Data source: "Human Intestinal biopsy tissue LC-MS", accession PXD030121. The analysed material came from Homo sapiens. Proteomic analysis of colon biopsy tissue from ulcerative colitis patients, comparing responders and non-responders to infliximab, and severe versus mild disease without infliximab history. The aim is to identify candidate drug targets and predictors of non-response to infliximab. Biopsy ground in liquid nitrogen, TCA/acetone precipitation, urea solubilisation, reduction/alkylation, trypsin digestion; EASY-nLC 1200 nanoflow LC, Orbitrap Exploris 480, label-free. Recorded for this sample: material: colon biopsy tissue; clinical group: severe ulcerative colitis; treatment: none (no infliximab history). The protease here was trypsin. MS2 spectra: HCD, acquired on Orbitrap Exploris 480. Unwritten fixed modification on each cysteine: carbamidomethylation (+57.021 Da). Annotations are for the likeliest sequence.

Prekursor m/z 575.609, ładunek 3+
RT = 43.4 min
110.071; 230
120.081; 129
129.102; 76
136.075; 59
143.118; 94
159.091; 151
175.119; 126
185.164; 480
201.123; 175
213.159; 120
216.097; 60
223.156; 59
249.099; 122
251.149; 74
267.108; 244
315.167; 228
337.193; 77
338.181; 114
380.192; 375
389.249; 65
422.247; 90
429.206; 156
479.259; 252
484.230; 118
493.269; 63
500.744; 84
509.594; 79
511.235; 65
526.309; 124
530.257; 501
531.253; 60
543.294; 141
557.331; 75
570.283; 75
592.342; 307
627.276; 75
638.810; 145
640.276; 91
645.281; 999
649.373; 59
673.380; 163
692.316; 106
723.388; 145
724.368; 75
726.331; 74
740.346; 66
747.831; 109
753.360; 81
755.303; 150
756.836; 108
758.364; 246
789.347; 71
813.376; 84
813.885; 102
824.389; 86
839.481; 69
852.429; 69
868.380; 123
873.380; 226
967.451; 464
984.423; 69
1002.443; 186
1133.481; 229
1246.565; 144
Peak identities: {"645.281": "y6", "530.257": "y5", "185.164": "a2", "967.451": "b8", "380.192": "internal IEH", "592.342": "b5", "479.259": "b4", "758.364": "y7", "267.108": "internal EH", "110.071": "imm(H)", "1133.481": "y10", "315.167": "y3", "873.380": "y8", "1002.443": "y9", "429.206": "y4", "723.388": "b6", "1246.565": "y11", "249.099": "internal EH-H2O", "213.159": "b2", "484.230": "b8²⁺", "747.831": "y13-H2O²⁺", "756.836": "y13²⁺", "692.316": "y12²⁺", "813.885": "y14²⁺ 13C", "813.376": "y14²⁺", "129.102": "y1-H2O", "627.276": "y6-H2O", "251.149": "internal HI", "984.423": "y9-H2O", "852.429": "b7", "740.346": "y7-H2O", "511.235": "internal EHIM", "216.097": "internal TN", "223.156": "internal HI-CO"}
Best hit: VIEHIMEDLDTNAD[-18.0106]K
Match probability: 85%
Next best: something unlisted (prob. 15%)
Molecular formula: C73H117N19O27S
Bonds covered: 12 of 14
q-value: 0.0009
Neutral mass: 1723.805 Da